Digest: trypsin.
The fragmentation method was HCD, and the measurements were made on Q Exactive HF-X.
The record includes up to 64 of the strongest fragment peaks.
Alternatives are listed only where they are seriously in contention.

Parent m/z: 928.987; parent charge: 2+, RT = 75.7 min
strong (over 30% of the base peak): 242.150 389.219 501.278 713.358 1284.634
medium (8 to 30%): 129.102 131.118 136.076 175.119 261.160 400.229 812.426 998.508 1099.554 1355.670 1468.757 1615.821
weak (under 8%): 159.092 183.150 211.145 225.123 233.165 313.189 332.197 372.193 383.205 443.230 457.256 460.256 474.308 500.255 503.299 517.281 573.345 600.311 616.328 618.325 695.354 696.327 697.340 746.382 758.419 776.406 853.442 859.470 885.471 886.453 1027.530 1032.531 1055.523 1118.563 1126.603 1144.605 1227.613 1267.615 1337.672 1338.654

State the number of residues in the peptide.
Residue count: 16.

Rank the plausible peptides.
1. LQFLAGQTWVPDTPQR	0.99

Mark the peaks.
{"y1": 175.119, "y3": 400.229, "y4": 501.278, "y6": 713.358, "y7": 812.426, "y8": 998.508, "y9": 1099.554, "y10": 1227.613, "y11": 1284.634, "y12": 1355.670, "y13": 1468.757, "y14": 1615.821, "b2": 242.150, "b3": 389.219, "b5": 573.345, "b7": 758.419, "b8": 859.470, "b10": 1144.605, "y3-NH3": 383.205, "y6-H2O": 695.354, "y6-NH3": 696.327, "y11-NH3": 1267.615, "y12-H2O": 1337.672, "y12-NH3": 1338.654, "b2-NH3": 225.123, "b3-NH3": 372.193, "b9-H2O": 1027.530, "b10-H2O": 1126.603, "internal FL-CO": 233.165, "internal FL": 261.160, "internal FLA": 332.197, "internal QFLA": 460.256, "imm(W)": 159.092}